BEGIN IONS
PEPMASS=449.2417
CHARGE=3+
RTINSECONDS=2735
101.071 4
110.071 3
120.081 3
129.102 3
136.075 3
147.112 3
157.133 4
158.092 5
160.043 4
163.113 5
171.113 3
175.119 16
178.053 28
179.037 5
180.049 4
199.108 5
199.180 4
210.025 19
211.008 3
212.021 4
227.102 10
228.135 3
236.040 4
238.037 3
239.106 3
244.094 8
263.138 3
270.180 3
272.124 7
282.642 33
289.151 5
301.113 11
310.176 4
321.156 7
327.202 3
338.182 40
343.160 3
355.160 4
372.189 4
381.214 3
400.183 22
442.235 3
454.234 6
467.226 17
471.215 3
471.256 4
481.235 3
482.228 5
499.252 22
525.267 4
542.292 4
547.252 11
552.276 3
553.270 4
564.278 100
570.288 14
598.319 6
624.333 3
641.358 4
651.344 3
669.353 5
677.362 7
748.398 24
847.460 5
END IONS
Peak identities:
175.119	y1+ +R
338.182	y2+ +Y
467.226	y3+ +E
564.278	y4+ +P
282.642	y4++
677.362	y5+ +L
748.398	y6+ +A
847.460	y7+ +V
272.124	b3+ +VGD
400.183	b4+ +Q
499.252	b5+ +V
598.319	b6+ +V
669.353	b7+ +A
158.092	y1-NH3+
321.156	y2-NH3+
547.252	y4-NH3+
482.228	b5-NH3+
651.344	b7-H2O+
129.102	a2+
372.189	a4+
471.256	a5+
641.358	a7+
171.113	internal VA
199.108	internal PE-CO
227.102	internal PE
228.135	internal QV
244.094	internal DQ
270.180	internal VVA
301.113	internal GDQ
327.202	internal QVV
343.160	internal DQV
101.071	imm. Q
136.075	imm. Y
ID: VGDQVVALPEYR
Conf.: 99%
Modifications: none | Calculated mass: 1344.7038 Da | Precursor error: -0.4 ppm | Matched intensity: 71% | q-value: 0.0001 | Neutral mass: 1344.703 Da | Residues the ladder does not order: V1-D3

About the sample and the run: Cleaved with trypsin. These are HCD spectra acquired on Q Exactive.